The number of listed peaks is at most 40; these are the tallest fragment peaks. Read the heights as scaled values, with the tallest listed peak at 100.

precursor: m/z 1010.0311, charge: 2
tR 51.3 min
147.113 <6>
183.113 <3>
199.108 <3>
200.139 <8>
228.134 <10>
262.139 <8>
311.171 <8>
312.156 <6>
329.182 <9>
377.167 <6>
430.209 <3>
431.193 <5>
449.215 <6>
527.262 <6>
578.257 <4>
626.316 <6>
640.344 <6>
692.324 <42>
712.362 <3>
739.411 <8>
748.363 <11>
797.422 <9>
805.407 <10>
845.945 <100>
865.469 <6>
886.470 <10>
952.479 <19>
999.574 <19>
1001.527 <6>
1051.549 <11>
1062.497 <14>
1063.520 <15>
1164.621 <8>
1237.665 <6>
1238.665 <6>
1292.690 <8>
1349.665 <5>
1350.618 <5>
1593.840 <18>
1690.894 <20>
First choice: QVTPPGFQLVFLPFADDK
Chance of being right: 99%
Alternatives: n/a
Modifications: none
Calculated monoisotopic mass: 2018.0513 Da
Backbone bonds with an ion: 12 of 17
From protein: X-ray repair cross-complementing protein 6 (XRCC6, P12956)
Residues: 426-443
Measured neutral mass: 2018.048 Da
Peak identities:
y15++	845.945
y6+	692.324
y15+	1690.894
y8+	952.479
y14+	1593.840
y9+	1051.549
y7+	805.407
b2+	228.134
y14++	797.422
b3+	329.182
y10+	1164.621
b3-H2O+	311.171
a2+	200.139
y2+	262.139
y11+	1292.690
b3-NH3+	312.156
p-NH3++	1001.527
y1+	147.113
int PPGFQL	640.344
y3+	377.167
int PPGFQ	527.262
int PFAD	431.193
int TP	199.108
int PGFQ	430.209

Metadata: The sample under study is from Homo sapiens. Sample conditions: run type: fraction series; strain: Hep3B; material: cells; health: hepatocellular carcinoma; method: Q Exactive, data-dependent LC-MS/MS; fraction: fraction 18. Fragmentation type: HCD.